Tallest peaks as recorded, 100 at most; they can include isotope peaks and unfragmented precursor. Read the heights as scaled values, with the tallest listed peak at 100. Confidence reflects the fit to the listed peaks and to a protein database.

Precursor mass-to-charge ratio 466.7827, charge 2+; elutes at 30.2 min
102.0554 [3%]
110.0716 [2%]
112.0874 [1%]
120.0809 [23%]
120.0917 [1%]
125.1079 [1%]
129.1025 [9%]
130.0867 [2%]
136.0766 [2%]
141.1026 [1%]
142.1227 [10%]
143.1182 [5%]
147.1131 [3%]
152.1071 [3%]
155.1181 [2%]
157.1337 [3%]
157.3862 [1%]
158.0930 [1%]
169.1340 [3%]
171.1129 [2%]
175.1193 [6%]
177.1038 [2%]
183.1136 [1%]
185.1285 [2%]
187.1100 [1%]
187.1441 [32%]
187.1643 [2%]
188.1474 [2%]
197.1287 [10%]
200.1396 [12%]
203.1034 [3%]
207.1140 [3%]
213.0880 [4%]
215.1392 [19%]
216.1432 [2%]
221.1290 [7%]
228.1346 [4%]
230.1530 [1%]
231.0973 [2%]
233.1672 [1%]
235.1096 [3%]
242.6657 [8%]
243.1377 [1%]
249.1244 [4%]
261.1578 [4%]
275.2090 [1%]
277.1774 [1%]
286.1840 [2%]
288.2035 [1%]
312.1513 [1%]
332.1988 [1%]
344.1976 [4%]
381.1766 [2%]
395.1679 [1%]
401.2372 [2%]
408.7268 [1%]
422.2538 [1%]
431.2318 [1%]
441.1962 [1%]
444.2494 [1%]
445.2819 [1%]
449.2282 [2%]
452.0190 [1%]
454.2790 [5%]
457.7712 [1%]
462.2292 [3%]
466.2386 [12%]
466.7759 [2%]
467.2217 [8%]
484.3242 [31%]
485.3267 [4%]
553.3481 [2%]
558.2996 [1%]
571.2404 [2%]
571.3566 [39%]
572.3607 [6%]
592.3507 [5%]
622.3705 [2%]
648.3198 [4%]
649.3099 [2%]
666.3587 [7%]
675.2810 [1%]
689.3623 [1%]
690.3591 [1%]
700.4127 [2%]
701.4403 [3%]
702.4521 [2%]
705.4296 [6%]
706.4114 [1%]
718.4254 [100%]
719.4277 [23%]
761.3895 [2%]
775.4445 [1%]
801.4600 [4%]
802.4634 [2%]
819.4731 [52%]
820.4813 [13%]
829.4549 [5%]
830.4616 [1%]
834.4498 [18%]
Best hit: ITFSPVLR, probability 0.99
Chemical formula: C44H73N11O11; Theoretical neutral mass: 931.5491 Da; Precursor error: +1.9 ppm; Share of listed intensity explained: 67%; Cleavages seen: 6 of 7; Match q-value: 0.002; Source protein: Uncharacterized protein (Celly_1348, F0RHD4); Location: 236-243; Neutral mass: 931.551 Da; Termini: one end was not made by the enzyme; Order not fixed by the main ion series: P5-V6
What each peak is: 112.0874 is immonium R-NH3, 120.0809 is immonium F, 158.0930 is y(1)-NH3, 175.1193 is y(1), 187.1441 is a(2), 188.1474 is a(2) isotope, 197.1287 is b(2)-H2O, 207.1140 is int FS-CO, 215.1392 is b(2), 216.1432 is b(2) isotope, 221.1290 is int TF-CO, 235.1096 is int FS, 242.6657 is y(4)^2+, 249.1244 is int TF, 277.1774 is y(5)-H2O^2+, 286.1840 is y(5)^2+, 288.2035 is y(2), 344.1976 is b(3)-H2O, 401.2372 is y(7)-H2O^2+, 431.2318 is b(4)-H2O, 484.3242 is y(4), 485.3267 is y(4) isotope, 553.3481 is y(5)-H2O, 571.3566 is y(5), 572.3607 is y(5) isotope, 700.4127 is y(6)-H2O, 718.4254 is y(6), 719.4277 is y(6) isotope, 801.4600 is y(7)-H2O, 802.4634 is y(7)-H2O isotope, 819.4731 is y(7), 820.4813 is y(7) isotope

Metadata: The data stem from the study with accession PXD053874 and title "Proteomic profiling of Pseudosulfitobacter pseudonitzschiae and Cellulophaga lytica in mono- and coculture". The study's record names Cellulophaga lytica and Pseudosulfitobacter pseudonitzschiae. Sample conditions: material: cells from agar colonies; medium: RMAR agar (1.2% agar). Digested with trypsin. Precursors were fragmented using HCD; instrument: Orbitrap Exploris 480.